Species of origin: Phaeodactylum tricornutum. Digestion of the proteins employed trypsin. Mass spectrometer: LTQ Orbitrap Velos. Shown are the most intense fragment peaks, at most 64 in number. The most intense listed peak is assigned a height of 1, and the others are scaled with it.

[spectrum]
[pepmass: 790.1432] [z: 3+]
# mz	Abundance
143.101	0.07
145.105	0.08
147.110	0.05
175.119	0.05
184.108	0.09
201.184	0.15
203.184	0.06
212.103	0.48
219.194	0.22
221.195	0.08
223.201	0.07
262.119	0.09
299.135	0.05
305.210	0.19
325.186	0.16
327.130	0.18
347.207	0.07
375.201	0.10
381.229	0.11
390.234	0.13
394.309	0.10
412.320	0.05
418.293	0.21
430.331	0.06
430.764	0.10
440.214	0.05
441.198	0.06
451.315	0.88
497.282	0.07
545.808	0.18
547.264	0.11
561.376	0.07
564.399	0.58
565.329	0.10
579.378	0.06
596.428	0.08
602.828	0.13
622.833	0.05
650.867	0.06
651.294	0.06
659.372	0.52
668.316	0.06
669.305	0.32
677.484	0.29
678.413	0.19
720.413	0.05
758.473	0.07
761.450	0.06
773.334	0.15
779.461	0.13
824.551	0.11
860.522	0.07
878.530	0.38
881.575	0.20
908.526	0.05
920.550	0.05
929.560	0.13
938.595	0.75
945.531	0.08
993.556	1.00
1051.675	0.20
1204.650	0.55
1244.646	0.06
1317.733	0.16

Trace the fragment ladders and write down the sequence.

For the precursor at m/z 790.1432 in charge state 3+, the neutral mass is 2367.408 Da.

Here is the y series, read from the C-terminus and starting from water plus a proton (19.018):
y1 451.315: +432.297 = K(+304.21)
y2 564.399: +113.084 = L/I
y3 677.484: +113.085 = L/I
y4 824.551: +147.067 = F
y5 881.575: +57.024 = G
y6 938.595: +57.020 = G
y7 1051.675: +113.080 = L/I
What remains between the final y ion and the whole peptide (MH+)? 1316.74 = a gap (residues unknown)

b series, read from the N-terminus, starting from a proton (1.007):
b1 418.293: +417.286 = L/I with the terminal +304.21
b2 565.329: +147.036 = M(+15.99)
b3 678.413: +113.084 = L/I
b4 779.461: +101.048 = T
b5 878.530: +99.069 = V
b6 993.556: +115.026 = D
b8 1204.650: +211.094 = a gap, perhaps N + P
b9 1317.733: +113.083 = L/I

Partial sequence: (itraq8)-LM(ox)LTVD<211.094>LLGGFLLK(itraq8). L stands for leucine or isoleucine, which have the same mass.

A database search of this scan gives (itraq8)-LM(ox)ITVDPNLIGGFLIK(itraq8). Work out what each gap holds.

Gap 211.094 -> PN (211.096)
Its calculated mass is 2367.406 Da, and the precursor gives 2367.408.

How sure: 99%
Marked peaks: 184.108: PN-CO internal; 212.103: PN internal; 262.119: GGF internal; 305.210: intact tag; 325.186: PNL internal; 327.130: DPN internal; 375.201: IGGF internal; 418.293: b1; 440.214: DPNL internal; 451.315: y1; 564.399: y2; 565.329: b2; 677.484: y3; 678.413: b3; 761.450: b4-H2O; 779.461: b4; 824.551: y4; 860.522: b5-H2O; 878.530: b5; 881.575: y5; 929.560: b6-CH4SO; 938.595: y6; 993.556: b6; 1051.675: y7; 1204.650: b8; 1317.733: b9